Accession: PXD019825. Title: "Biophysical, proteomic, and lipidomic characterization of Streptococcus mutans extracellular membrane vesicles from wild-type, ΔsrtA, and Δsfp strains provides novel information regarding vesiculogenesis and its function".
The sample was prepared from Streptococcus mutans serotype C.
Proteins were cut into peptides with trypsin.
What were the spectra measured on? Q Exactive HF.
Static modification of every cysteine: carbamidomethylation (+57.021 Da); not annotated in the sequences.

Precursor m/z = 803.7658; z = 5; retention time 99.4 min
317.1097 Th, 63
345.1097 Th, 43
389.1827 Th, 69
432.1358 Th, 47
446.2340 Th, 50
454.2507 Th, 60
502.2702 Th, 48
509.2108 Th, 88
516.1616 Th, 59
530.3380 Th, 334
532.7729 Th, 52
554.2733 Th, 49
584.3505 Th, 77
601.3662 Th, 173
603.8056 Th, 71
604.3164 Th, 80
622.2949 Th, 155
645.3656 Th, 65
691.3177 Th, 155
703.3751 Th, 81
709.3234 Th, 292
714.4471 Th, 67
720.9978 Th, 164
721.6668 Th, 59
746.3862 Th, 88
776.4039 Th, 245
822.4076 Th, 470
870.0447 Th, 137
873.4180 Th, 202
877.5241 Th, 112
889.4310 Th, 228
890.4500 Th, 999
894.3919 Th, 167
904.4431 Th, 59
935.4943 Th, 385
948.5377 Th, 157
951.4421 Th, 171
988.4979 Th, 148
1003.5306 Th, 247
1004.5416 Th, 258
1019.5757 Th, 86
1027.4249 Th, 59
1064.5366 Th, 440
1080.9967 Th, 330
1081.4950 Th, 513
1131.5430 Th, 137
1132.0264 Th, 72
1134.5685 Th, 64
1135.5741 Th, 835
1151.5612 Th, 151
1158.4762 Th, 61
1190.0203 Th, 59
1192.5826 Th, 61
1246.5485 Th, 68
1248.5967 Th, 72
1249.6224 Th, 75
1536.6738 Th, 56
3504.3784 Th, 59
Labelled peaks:
m/z 890.45: y7
m/z 1135.57: b11
m/z 1081.50: y18^2
m/z 822.41: b8
m/z 1064.54: b10
m/z 935.49: b9
m/z 530.34: y4
m/z 709.32: b7
m/z 1004.54: y8 M+1
m/z 1003.53: y8
m/z 776.40: y6
m/z 873.42: y7-NH3
m/z 951.44: y16^2
m/z 622.29: b6
m/z 691.32: b7-H2O
m/z 509.21: b5
m/z 1249.62: y10
m/z 1132.03: y19^2
m/z 1246.55: y21^2
m/z 645.37: y5
m/z 1134.57: y9
m/z 317.11: internal SDN
m/z 1027.42: y26^3
m/z 1536.67: y13
m/z 532.77: b10^2
m/z 502.27: y8^2
m/z 432.14: internal SDND
Hits: {"AANDHLSILEAWSDNDTPYLHDDGDN[+0.9840]MINMDNKLR": "moderate", "AANDHLSILEAWSDN[+0.9840]DTPYLHDDGDNMINMDNKLR": "very low", "AANDHLSILEAWSDNDTPYLHDDGDNMINMDNKLR with an M+1 precursor": "very low"}
Organism: Streptococcus mutans; Precursor neutral mass: 4013.793 Da